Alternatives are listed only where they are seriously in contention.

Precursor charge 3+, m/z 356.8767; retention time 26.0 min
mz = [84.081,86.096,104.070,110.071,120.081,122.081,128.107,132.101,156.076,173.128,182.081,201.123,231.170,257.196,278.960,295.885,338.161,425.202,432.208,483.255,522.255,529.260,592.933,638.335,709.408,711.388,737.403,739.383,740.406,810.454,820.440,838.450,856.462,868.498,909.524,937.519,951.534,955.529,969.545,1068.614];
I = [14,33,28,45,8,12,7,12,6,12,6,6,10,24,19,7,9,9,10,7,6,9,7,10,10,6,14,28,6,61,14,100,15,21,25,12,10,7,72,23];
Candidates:
1. VTKERSHVL (0.99)
PTMs: none | Elemental formula: C46H81N15O14 | Monoisotopic mass: 1067.6087 Da | Matched intensity: 64% | Bonds covered: 5 of 8 | Source protein: Neurobeachin-like protein 2 (NBEAL2, Q6ZNJ1) | Residues: 2695-2703 | Measured neutral mass: 1067.608 Da
Ions assigned: 84.081 [Imm-K-NH3], 86.096 [Imm-L/I], 110.071 [Imm-H], 132.101 [y1], 173.128 [a2], 201.123 [b2], 231.170 [y2], 740.406 [y6], 810.454 [a7], 820.440 [b7-H2O], 838.450 [b7], 868.498 [y7], 909.524 [a8], 937.519 [b8], 951.534 [y8-H2O], 969.545 [y8], 1068.614 [precursor]

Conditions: The study covers Homo sapiens and Human immunodeficiency virus 1. Sample conditions: strain: CD4.221-C*12:02; material: B lymphoblastoid cells; treatment: HIV-1 NL4-3 infection; genotype: virus wild type; time: 3 days post infection; extract: HLA class I peptides (W6/32 immunoprecipitation); fraction: even fraction pool. Protease digestion: not performed. Instrument: Q Exactive HF.